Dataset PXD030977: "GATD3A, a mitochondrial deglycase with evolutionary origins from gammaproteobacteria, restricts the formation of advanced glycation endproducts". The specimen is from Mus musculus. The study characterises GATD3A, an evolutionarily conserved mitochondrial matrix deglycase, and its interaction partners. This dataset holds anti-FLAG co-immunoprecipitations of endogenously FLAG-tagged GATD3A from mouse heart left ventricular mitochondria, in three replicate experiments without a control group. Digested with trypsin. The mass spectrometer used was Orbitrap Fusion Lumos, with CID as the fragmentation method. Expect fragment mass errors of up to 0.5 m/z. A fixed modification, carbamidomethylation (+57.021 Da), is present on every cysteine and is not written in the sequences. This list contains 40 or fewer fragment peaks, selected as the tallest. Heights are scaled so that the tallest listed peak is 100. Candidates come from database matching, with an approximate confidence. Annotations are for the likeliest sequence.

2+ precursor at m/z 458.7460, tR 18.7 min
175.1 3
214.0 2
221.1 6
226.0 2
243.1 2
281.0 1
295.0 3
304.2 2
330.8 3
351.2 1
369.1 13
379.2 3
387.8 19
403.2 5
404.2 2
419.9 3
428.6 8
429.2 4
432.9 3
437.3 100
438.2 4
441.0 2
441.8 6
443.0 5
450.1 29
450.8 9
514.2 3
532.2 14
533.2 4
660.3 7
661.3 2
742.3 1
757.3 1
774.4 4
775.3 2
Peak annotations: 175.1 [y1] | 304.2 [y2] | 403.2 [y3] | 532.2 [y4] | 660.3 [y5] | 330.8 [y5²⁺] | 774.4 [y6] | 387.8 [y6²⁺] | 742.3 [b6] | 404.2 [y3 isotope] | 533.2 [y4 isotope] | 661.3 [y5 isotope] | 775.3 [y6 isotope]
Ranked matches:
1. (carb)-VNKEVER, very likely
Elemental formula: C37H65N13O14
Theoretical neutral mass: 915.4774 Da
Error: +0.1 ppm
Matched intensity: 24%
Cleavages seen: 6 of 6
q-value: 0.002
Protein match: Glutamine amidotransferase-like class 1 domain-containing protein 3, mitochondrial (Gatd3, Q9D172)
Location: 153-159